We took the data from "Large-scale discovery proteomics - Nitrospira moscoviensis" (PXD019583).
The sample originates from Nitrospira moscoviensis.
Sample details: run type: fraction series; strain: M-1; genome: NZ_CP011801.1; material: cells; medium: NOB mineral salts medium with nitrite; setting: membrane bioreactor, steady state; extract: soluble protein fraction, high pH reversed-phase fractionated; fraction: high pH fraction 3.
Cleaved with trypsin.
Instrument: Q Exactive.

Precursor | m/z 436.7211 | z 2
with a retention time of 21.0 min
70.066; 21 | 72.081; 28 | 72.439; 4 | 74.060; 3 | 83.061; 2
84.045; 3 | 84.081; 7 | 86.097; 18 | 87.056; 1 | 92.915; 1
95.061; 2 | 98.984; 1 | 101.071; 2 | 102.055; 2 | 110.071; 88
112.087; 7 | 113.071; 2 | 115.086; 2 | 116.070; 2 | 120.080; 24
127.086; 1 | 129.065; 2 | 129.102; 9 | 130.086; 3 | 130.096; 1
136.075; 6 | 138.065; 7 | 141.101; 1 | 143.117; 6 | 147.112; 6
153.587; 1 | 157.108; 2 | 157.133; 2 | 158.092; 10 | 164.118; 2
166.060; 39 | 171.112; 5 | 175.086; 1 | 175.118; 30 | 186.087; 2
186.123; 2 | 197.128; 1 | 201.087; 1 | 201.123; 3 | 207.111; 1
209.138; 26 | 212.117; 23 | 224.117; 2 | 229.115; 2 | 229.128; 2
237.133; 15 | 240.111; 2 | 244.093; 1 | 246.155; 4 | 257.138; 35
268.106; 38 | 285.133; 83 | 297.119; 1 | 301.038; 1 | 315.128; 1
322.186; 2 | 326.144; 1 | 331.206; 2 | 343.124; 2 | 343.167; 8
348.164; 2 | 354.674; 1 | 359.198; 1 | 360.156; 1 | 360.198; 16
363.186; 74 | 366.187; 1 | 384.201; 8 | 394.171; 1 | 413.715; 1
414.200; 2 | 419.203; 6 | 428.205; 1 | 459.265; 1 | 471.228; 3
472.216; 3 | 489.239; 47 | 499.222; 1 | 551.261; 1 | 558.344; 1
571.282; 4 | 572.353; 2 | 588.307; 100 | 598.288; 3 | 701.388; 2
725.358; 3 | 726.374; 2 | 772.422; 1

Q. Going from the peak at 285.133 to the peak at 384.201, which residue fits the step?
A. The spacing of 99.068 matches valine (V), whose residue mass is 99.068.

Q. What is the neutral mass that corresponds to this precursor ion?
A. Neutral mass: 871.428 Da; formula: (m/z − 1.00728) × 2.

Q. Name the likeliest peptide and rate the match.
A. FHVENAR
ID confidence: confident, 99%

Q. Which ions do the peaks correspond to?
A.
| m/z | ion |
|---|---|
| 588.307 | y(5) |
| 110.071 | H immonium |
| 285.133 | b(2) |
| 363.186 | y(6)²⁺ |
| 489.239 | y(4) |
| 257.138 | a(2) |
| 175.118 | y(1) |
| 72.081 | V immonium |
| 209.138 | HV-CO internal |
| 120.080 | F immonium |
| 360.198 | y(3) |
| 237.133 | HV internal |
| 158.092 | y(1)-NH3 |
| 343.167 | y(3)-NH3 |
| 384.201 | b(3) |
| 112.087 | R-NH3 immonium |
| 571.282 | y(5)-NH3 |
| 246.155 | y(2) |
| 471.228 | y(4)-H2O |
| 472.216 | y(4)-NH3 |
| 201.123 | VE-CO internal |
| 725.358 | y(6) |
| 84.045 | E-H2O immonium |
| 186.087 | NA internal |
| 229.128 | y(2)-NH3 |
| 229.115 | VE internal |
| 157.108 | y(1)-H2O |
| 102.055 | E immonium |
| 297.119 | ENA-H2O internal |
| 315.128 | ENA internal |
| 366.187 | b(3)-H2O |
| 87.056 | N immonium |
| 354.674 | y(6)-NH3²⁺ |
| 428.205 | precursor-NH3²⁺ |
| 244.093 | EN internal |

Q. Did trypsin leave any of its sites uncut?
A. Zero missed sites.

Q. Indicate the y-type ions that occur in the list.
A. y1, y2, y3, y4, y5 and y6.

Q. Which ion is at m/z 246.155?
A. The peak at m/z 246.155 is the ion y(2), which here means the last 2 residues (AR), charge 1+.

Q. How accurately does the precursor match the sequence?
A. That is an error of -2.8 ppm, since the calculated m/z is 436.7223.